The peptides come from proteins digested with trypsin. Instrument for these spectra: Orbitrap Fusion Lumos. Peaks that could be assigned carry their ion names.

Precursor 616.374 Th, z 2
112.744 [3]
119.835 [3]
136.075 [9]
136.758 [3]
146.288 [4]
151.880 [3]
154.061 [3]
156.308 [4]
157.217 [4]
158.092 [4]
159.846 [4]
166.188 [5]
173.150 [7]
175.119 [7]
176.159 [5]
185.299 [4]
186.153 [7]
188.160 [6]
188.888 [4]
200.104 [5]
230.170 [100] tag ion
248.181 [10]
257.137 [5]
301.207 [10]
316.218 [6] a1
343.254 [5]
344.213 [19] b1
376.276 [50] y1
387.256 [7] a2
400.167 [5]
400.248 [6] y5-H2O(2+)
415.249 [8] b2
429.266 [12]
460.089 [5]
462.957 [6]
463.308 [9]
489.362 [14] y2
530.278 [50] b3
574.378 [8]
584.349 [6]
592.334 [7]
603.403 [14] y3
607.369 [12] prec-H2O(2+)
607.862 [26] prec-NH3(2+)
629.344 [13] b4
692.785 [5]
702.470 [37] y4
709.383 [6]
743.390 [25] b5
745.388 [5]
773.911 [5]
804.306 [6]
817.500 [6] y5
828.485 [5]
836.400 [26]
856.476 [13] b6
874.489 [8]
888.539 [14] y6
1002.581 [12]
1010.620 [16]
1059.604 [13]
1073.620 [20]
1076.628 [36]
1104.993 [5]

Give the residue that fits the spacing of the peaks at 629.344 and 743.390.
The observed gap, 114.046, agrees with the residue mass of asparagine (N), 114.043.

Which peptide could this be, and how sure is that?
[TMT6plex]-NADVNLK[TMT6plex]
Confidence: 99%

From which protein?
Ankyrin repeat domain 22 (ANKRD22, A0A8C0NZS3), residues 63 to 69.

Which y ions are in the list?
y1, y2, y3, y4, y5 and y6.